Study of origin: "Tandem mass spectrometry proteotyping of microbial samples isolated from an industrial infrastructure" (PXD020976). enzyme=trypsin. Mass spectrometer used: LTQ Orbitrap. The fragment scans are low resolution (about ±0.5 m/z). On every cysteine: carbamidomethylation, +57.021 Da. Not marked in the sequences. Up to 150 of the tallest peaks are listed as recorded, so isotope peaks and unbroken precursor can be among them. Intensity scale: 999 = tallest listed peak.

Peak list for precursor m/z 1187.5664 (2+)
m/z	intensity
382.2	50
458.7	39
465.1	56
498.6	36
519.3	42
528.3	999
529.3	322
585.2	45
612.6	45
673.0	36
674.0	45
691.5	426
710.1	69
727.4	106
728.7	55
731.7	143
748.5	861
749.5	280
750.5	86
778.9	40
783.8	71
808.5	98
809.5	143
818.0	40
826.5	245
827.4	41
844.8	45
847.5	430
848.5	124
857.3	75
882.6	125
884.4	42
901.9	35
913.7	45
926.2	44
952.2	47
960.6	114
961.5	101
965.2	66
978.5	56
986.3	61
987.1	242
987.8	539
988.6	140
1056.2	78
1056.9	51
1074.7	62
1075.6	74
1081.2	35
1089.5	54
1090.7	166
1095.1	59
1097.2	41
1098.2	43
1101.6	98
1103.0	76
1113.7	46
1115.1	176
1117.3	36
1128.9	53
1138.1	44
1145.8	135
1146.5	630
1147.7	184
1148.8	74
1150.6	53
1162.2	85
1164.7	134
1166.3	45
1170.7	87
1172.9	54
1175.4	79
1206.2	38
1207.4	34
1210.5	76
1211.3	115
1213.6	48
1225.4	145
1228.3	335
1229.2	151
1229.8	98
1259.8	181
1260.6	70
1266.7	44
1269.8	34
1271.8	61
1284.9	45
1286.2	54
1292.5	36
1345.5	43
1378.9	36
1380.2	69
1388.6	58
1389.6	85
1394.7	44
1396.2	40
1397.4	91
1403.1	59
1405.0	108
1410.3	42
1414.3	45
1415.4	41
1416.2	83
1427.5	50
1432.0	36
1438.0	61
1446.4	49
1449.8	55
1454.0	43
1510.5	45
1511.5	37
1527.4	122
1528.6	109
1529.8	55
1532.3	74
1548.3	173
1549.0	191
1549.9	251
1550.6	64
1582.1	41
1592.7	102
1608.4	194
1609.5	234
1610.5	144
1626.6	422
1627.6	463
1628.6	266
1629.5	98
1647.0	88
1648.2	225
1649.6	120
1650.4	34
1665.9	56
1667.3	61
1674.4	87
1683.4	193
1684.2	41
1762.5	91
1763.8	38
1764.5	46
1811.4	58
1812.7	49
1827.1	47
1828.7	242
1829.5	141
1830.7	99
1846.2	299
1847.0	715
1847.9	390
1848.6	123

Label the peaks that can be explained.
528.3: y5 | 691.5: y6 | 748.5: y7 | 847.5: y8 | 960.6: y9 | 1146.5: y11 | 1259.8: y12 | 1549.0: y14 | 987.1: y18²⁺ | 1101.6: y20²⁺ | 727.4: b7 | 826.5: b8 | 986.3: b9 | 1228.3: b11 | 1626.6: b15 | 1847.0: b17 | 808.5: b8-H2O | 809.5: b8-NH3 | 1210.5: b11-H2O | 1665.9: b16-H2O | 1828.7: b17-H2O | 529.3: y5+i | 749.5: y7+i | 827.4: b8+i | 848.5: y8+i | 1147.7: y11+i | 1229.2: b11+i | 1260.6: y12+i | 1627.6: b15+i | 1847.9: b17+i

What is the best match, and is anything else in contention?
  GDNDPLDVCEIGELVGYPGQVK, 0.99